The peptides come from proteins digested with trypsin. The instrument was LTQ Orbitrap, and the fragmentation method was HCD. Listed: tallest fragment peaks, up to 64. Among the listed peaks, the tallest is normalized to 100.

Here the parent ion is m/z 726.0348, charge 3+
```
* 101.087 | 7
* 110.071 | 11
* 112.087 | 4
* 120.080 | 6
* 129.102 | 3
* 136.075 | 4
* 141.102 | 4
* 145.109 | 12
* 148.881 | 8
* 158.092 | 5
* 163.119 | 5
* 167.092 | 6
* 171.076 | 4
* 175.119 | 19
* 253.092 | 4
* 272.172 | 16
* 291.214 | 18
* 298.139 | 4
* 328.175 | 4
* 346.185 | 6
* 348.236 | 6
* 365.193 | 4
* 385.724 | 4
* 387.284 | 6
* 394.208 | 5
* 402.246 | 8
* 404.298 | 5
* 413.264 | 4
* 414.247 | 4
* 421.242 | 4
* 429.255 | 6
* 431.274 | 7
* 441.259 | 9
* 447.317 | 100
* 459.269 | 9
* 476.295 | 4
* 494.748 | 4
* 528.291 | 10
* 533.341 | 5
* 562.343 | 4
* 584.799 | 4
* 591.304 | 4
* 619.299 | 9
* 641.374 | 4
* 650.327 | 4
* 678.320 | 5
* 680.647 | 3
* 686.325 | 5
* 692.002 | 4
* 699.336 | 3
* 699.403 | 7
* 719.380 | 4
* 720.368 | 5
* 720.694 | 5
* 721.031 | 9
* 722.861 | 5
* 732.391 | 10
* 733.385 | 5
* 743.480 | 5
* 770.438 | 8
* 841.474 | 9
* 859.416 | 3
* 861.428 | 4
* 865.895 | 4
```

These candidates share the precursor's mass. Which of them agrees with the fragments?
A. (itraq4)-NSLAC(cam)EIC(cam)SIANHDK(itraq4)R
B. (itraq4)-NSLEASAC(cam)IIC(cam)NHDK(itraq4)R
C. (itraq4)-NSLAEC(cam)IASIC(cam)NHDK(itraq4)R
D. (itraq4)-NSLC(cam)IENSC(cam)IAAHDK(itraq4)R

(itraq4)-NSLC(cam)IENSC(cam)IAAHDK(itraq4)R (D). Totals of matched b and y ions: 7 for A, 7 for B, 7 for C and 15 for D.

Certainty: confident
Peak identities:
110.071	imm(H)
112.087	imm(R-NH3)
145.109	tag ion
158.092	y1-NH3
175.119	y1
253.092	internal HD
328.175	b2-H2O
346.185	b2
385.724	y5^2
421.242	y6^2
431.274	a3
441.259	b3-H2O
447.317	y2
459.269	b3
562.343	y3
591.304	a4
619.299	b4
699.403	y4
722.861	y11^2
732.391	b5
770.438	y5
841.474	y6
859.416	y13^2
861.428	b6